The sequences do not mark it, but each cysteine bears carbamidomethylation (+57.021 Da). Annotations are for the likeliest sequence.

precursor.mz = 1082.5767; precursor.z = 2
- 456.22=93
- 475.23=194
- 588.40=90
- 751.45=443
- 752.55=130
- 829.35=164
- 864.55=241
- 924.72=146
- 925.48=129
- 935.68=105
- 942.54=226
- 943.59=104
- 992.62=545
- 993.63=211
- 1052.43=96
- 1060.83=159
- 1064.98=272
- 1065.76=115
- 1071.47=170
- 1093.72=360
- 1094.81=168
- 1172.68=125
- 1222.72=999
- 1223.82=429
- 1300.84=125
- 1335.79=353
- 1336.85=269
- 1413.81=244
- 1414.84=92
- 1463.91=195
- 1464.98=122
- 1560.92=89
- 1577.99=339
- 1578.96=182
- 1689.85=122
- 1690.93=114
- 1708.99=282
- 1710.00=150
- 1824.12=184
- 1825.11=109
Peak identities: 456.22 -> b4 | 475.23 -> y4 | 588.40 -> y5 | 751.45 -> y6 | 752.55 -> y6 13C | 829.35 -> b7 | 864.55 -> y7 | 924.72 -> b8-H2O | 935.68 -> y8 | 942.54 -> b8 | 943.59 -> b8 13C | 992.62 -> y9 | 993.63 -> y9 13C | 1071.47 -> b9 | 1093.72 -> y10 | 1094.81 -> y10 13C | 1172.68 -> b10 | 1222.72 -> y11 | 1223.82 -> y11 13C | 1300.84 -> b12 | 1335.79 -> y12 | 1336.85 -> y12 13C | 1413.81 -> b13 | 1414.84 -> b13 13C | 1463.91 -> y13 | 1464.98 -> y13 13C | 1560.92 -> y14-NH3 | 1577.99 -> y14 | 1578.96 -> y14 13C | 1689.85 -> b15 | 1690.93 -> b15 13C | 1708.99 -> y15 | 1710.00 -> y15 13C | 1824.12 -> y16 | 1825.11 -> y16 13C
Rank 1: KLVDMNQIETGAIYIQATR, 0.99
Modified residues: none
Precursor mass error: +1.4 ppm
Backbone bonds with an ion: 13 of 18
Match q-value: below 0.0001
Protein match: D-alanine aminotransferase (dat, P63511)
Protein positions: 76-94
Stretches of unproven order: K1-V3, Q16-R19

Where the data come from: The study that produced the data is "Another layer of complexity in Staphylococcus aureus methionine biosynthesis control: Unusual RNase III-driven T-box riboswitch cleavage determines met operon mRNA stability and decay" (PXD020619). The sample was taken from Staphylococcus aureus subsp. aureus str. Newman. Digestion of the proteins employed trypsin. Fragmentation used: CID. Fragment m/z values are accurate only to about 0.5.